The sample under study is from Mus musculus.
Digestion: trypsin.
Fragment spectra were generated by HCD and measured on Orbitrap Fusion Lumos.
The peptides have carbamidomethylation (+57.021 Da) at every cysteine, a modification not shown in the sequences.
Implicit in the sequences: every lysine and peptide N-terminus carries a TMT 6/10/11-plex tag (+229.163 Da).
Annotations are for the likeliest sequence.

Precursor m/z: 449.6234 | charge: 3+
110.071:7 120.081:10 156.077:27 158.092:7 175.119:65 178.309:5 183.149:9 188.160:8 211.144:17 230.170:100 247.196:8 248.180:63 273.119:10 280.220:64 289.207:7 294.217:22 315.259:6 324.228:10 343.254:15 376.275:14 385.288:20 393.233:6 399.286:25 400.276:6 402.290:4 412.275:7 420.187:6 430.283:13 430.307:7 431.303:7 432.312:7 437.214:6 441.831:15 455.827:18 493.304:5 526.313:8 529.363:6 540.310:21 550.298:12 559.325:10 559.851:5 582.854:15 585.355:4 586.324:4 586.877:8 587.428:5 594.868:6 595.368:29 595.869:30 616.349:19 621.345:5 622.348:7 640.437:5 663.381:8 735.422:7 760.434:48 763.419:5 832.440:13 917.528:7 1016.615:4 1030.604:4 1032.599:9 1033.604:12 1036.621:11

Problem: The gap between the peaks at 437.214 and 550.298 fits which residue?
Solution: The residue matching the gap of 113.084 is leucine or isoleucine (L/I), residue mass 113.084.

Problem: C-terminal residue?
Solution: The residue is arginine (R).

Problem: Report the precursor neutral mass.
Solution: It is 1345.848 Da, since (m/z − 1.00728) × 3 gives that value.

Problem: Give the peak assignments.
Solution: 175.119 -> y1, 437.214 -> y3, 550.298 -> y4, 663.381 -> y5, 760.434 -> y6, 587.428 -> b1, 294.217 -> b1++, 399.286 -> b3++, 455.827 -> b4++, 529.363 -> b5++, 586.877 -> b6++, 158.092 -> y1-NH3, 273.119 -> y2-NH3, 420.187 -> y3-NH3, 324.228 -> int. PLL, 586.324 -> int. PLLFD, 120.081 -> immonium F, 230.170 -> whole tag

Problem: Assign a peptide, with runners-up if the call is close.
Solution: KPLLFDR
Match probability: 0.99
Other contenders: none

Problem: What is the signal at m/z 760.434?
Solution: Ion: y6. m/z: 760.434. Corresponds to the last 6 residues (PLLFDR), charge 1+.

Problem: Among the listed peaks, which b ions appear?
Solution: b1, b3, b4, b5 and b6.

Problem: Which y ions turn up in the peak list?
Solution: y1, y3, y4, y5 and y6.

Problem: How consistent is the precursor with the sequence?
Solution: The deviation from the calculated m/z of 449.6235 is -0.3 ppm.